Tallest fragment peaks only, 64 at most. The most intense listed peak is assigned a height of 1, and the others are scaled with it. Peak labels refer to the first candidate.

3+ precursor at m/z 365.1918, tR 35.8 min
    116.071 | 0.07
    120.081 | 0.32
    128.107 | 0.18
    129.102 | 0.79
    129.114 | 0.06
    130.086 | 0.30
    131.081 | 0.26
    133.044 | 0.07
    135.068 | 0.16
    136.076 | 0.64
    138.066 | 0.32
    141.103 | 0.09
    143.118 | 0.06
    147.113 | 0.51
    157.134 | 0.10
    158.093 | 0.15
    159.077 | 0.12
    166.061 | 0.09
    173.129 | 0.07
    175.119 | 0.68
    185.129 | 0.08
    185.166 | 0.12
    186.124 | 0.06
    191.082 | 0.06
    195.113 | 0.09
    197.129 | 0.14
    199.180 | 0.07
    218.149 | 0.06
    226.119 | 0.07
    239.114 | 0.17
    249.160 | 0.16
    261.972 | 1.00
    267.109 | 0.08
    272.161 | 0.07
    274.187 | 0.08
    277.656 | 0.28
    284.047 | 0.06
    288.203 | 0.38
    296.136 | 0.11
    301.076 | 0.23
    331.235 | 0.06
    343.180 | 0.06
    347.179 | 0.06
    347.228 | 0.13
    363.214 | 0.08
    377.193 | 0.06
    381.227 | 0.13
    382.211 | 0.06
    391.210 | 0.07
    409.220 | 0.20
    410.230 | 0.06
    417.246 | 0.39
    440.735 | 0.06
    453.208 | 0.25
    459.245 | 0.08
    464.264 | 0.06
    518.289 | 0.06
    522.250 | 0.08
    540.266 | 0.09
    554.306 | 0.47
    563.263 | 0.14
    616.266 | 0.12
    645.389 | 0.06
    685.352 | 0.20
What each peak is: 129.114 [immonium R] | 158.093 [y1-17] | 175.119 [y1] | 239.114 [b2] | 272.161 [int. TGL] | 277.656 [y4^2] | 288.203 [y2] | 296.136 [b3] | 343.180 [y5^2] | 381.227 [a4] | 391.210 [b4-18] | 409.220 [b4] | 417.246 [y3] | 522.250 [b5-18] | 540.266 [b5] | 554.306 [y4] | 685.352 [y5]
Top hit: HTGLMHELR - 99%
Modified residues: none
Formula: C46H76N16O13S
Theoretical neutral mass: 1092.5498 Da
Precursor error: +3.4 ppm
Backbone bonds with an ion: 7 of 8
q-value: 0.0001

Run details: The sample derives from Bombyx mori. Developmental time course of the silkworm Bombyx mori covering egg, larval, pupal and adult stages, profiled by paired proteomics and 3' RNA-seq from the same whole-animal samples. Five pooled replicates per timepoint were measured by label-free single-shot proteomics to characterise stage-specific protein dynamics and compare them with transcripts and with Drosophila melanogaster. Conditions of this sample: material: whole animal; time: egg, freshly laid (white); stage: egg. enzyme=trypsin. Instrument and fragmentation method: Orbitrap Exploris 480, HCD.